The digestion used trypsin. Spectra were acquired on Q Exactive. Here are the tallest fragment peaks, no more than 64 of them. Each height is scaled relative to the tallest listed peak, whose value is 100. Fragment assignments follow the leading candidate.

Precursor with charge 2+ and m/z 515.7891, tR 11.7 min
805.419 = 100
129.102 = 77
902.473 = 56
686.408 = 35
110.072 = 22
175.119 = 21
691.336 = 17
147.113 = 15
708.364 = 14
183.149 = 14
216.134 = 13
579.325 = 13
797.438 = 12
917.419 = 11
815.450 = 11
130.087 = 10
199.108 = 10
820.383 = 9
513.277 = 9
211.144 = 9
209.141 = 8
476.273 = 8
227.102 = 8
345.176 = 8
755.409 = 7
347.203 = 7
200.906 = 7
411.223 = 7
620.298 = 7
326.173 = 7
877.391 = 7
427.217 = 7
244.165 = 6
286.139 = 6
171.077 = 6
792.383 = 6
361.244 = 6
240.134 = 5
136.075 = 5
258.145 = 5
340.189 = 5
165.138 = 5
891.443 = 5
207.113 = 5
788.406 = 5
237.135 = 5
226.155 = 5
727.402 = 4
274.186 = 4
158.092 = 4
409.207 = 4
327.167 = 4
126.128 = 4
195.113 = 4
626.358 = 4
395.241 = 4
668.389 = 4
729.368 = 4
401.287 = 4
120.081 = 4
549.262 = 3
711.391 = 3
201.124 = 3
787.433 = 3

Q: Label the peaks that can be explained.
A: 175.119 = y1 +R; 579.325 = y4 +YLQ; 708.364 = y5 +E; 805.419 = y6 +P; 902.473 = y7 +P; 226.155 = b2 +KP; 158.092 = y1-NH3; 691.336 = y5-NH3; 136.075 = immonium Y

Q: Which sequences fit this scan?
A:
* KPPEYLQR | confident, 99%

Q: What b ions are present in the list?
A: b2.

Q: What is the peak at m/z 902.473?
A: For m/z 902.473, the assignment is y7: the last 7 residues (PPEYLQR), charge 1+.

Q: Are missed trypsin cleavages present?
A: It has none.